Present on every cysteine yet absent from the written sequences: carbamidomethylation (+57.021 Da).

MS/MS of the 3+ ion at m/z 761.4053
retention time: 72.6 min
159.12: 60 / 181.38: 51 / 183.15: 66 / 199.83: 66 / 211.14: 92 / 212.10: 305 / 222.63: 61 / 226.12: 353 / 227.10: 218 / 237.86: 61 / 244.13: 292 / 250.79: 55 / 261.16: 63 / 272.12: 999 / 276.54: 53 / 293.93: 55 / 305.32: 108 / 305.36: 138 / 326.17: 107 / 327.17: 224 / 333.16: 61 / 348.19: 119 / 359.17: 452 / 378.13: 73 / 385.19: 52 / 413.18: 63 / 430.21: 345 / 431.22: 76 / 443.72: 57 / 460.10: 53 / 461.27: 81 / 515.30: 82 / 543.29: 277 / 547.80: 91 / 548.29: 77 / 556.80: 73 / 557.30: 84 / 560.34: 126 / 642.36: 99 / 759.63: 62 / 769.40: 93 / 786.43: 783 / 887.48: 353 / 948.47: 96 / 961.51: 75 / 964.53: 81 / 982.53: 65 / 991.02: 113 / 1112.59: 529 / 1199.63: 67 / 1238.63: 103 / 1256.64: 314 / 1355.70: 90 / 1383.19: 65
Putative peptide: DGVIPNFALVGSPQTPEVLSNK
How sure: 0.99
Not ruled out: none found
Monoisotopic mass: 2281.1954 Da | Precursor mass error: -0.6 ppm | Intensity explained: 81% | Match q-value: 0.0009 | Protein match: L-type lectin-like domain-containing protein (BJF96_g3183, A0A2J8FIW8) | Observed mass: 2281.194 Da
Ions assigned:
261.16,y2
348.19,y3
461.27,y4
560.34,y5
786.43,y7
887.48,y8
1112.59,y10
556.80,y10^2
1199.63,y11
1256.64,y12
1355.70,y13
272.12,b3
222.63,y4-NH3^2
769.40,y7-NH3
547.80,y10-H2O^2
548.29,y10-NH3^2
1238.63,y12-H2O
244.13,a3
183.15,int. IP-CO
211.14,int. IP
212.10,int. PN
226.12,int. PQ
227.10,int. PE
326.17,int. PEV
327.17,int. PQT
333.16,int. NFA
359.17,int. PNF
430.21,int. PNFA
543.29,int. PNFAL
642.36,int. PNFALV
557.30,y10^2 M+1

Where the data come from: The analysed material came from Verticillium dahliae JR2. The study characterises the four velvet proteins of the plant-pathogenic fungus Verticillium dahliae (Vel1, Vel2, Vel3, Vos1) in development, secondary metabolism and tomato infection. For the proteomics part, GFP-tagged velvet proteins were affinity-purified from vegetative mycelium with GFP-Trap beads and compared with free GFP and wild-type controls to find interaction partners. Recorded for this sample: strain: JR2; material: vegetative mycelium; medium: potato dextrose medium; time: 72 h growth; extract: GFP-Trap affinity pull-down eluate. Protease: trypsin. Run on Q Exactive HF, fragmented with HCD.